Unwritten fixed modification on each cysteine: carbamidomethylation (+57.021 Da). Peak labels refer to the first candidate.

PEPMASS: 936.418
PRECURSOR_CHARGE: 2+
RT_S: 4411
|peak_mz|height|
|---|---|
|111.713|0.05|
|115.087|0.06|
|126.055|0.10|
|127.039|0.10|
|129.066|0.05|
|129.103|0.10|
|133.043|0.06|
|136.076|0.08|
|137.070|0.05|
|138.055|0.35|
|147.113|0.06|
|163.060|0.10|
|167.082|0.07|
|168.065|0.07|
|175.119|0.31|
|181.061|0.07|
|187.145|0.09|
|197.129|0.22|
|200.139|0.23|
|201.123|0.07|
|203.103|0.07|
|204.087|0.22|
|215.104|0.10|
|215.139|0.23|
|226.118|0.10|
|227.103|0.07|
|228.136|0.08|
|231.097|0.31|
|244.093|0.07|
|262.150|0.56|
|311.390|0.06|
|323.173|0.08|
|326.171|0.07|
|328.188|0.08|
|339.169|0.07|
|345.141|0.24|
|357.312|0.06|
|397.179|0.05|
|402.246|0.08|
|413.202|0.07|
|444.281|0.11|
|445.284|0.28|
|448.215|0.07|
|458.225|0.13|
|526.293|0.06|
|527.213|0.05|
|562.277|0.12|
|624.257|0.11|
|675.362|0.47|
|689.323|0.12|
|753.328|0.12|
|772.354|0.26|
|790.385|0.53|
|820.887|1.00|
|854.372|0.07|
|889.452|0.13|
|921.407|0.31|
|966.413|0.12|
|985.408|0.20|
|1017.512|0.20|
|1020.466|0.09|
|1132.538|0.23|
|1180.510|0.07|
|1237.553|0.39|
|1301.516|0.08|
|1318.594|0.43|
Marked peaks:
y1: 175.119
y3: 402.246
y4: 562.277
y5: 675.362
y6: 790.385
y7: 889.452
y8: 1017.512
y9: 1132.538
y11: 1318.594
y13++: 772.354
y14++: 820.887
b2: 231.097
a2: 203.103
internal PPQ: 323.173
internal VDI: 328.188
internal PPQGED: 624.257
Imm-C(cam): 133.043
Interpretation: TEPPQGEDQVDICNLR as its M+1 isotope - 90%
Mods: only the fixed ones | Molecular formula: C76H123N23O30S | Monoisotopic mass: 1869.8527 Da | Intensity explained: 42% | Source protein: SH3 and PX domain-containing protein 2B (SH3PXD2B, A1X283) | Position in protein: 652-667 | Taxon: Homo sapiens | Observed mass: 1870.821 Da (M+1 peak) | Residues the ladder does not order: T1-E2, P4-Q5, G6-E7, N14-L15

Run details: Sample organism: Homo sapiens. Protein digestion was performed with trypsin. For these spectra the fragmentation method was HCD.